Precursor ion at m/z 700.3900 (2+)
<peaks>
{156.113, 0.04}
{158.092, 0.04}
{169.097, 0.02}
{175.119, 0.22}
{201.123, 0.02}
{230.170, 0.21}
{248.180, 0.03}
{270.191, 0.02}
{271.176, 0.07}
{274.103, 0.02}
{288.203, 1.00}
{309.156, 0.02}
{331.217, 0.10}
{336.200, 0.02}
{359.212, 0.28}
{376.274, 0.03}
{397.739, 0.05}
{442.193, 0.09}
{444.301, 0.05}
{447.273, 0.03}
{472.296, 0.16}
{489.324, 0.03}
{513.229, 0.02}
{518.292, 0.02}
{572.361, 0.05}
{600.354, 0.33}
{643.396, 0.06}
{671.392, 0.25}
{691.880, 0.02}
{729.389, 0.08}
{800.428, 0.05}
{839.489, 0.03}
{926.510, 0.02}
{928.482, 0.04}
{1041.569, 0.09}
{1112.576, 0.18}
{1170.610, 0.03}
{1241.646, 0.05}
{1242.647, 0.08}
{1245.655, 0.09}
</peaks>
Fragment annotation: y1-NH3 at 158.09, int(AP) at 169.10, y1 at 175.12, tag ion at 230.17, y2-H2O at 270.19, y2-NH3 at 271.18, int(SAD) at 274.10, y2 at 288.20, a1 at 331.22, b1 at 359.21, int(PASAD) at 442.19, a2 at 444.30, b2 at 472.30, a3 at 572.36, b3 at 600.35, a4 at 643.40, b4 at 671.39, precursor-NH3++ at 691.88, y7 at 729.39, y8 at 800.43, b6 at 839.49, b7 at 926.51, y9 at 928.48, y10 at 1041.57, b9 at 1112.58
Sequence: [TMT6plex]-EIQAPASADIR (99%)
Precursor mass error: -1.1 ppm
Matched intensity: 86%
Bond coverage: 8 of 10
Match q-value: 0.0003
Measured neutral mass: 1398.765 Da
Residues the ladder does not order: P5-A6, A8-D9

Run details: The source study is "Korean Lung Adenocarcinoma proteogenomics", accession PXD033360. Sampled organism(s): Homo sapiens. Recorded for this sample: material: lung tissue; clinical group: never-smoker lung adenocarcinoma without EGFR or ALK alteration; extract: tryptic peptides, high-pH reversed-phase fraction, global proteome; fraction: 22. Digest: trypsin. Data were collected with HCD fragmentation on Q Exactive.